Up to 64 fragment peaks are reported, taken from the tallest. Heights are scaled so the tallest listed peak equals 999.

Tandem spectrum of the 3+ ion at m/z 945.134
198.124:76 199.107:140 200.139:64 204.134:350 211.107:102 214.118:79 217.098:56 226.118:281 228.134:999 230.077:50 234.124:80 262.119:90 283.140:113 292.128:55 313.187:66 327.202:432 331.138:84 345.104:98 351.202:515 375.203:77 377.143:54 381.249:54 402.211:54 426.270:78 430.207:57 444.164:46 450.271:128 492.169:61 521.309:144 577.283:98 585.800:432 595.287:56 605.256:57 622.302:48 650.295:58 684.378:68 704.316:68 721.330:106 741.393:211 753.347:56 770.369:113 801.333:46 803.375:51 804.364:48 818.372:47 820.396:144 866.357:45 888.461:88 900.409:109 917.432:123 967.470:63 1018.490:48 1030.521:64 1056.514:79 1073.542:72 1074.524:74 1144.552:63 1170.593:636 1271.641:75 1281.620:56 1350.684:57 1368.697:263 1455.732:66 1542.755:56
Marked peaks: y2 +GK at 204.13; y3 +F at 351.20; y4 +V at 450.27; y5 +A at 521.31; y6 +Y at 684.38; y7 +G at 741.39; y8 +F at 888.46; y10 +QG at 1073.54; y11 +P at 1170.59; y11^2+ at 585.80; y12 +T at 1271.64; y13 +P at 1368.70; y14 +S at 1455.73; y15 +S at 1542.76; b2 +IN at 228.13; b3 +V at 327.20; b4 +V at 426.27; b7 +DND at 770.37; b8 +F at 917.43; b9 +L at 1030.52; b10 +N at 1144.55; y10-17 at 1056.51; y11-17^2+ at 577.28; y13-18 at 1350.68; b2-17 at 211.11; b7-17 at 753.35; b8-17 at 900.41; a2 at 200.14; int PQ-28 at 198.12; int PT at 199.11; int NV at 214.12; int PQ at 226.12; int DN at 230.08; int NF-28 at 234.12; int NF at 262.12; int PQG at 283.14; int GYA at 292.13; int NVV at 313.19; int DND at 345.10; int FLN at 375.20; int NDF at 377.14; int PQGF at 430.21; int DNDF at 492.17; int PQGFGY at 650.30
Rank 1: INVVDNDFLNFSSPTPQGFGYAVFGK
Estimated probability: 99%
Runners-up: none
Modifications: none
Formula: C132H189N31O39
Monoisotopic mass: 2832.3759 Da
Cleavages seen: 20 of 25
From protein: Peptidyl-prolyl cis-trans isomerase (ppiB, Q1LPF8)
Observed mass: 2832.380 Da
Peptide ends: one end was not made by the enzyme
Stretches of unproven order: I1-N2, D5-D7, Q17-G18, G25-K26

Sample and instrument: The material is from Cupriavidus metallidurans CH34. Cupriavidus metallidurans CH34 and its plasmid-free derivative AE104 were challenged with a toxic metal mix or starved of metals with EDTA and compared with untreated controls. Label-free bottom-up proteomics measured the proteome changes after 3 hours (1.5 cell duplications), in soluble and membrane fractions. Recorded for this sample: medium: Tris-buffered mineral salt medium with sodium gluconate. The protease here was trypsin. Note that the data were acquired on Orbitrap Exploris 480 with HCD fragmentation.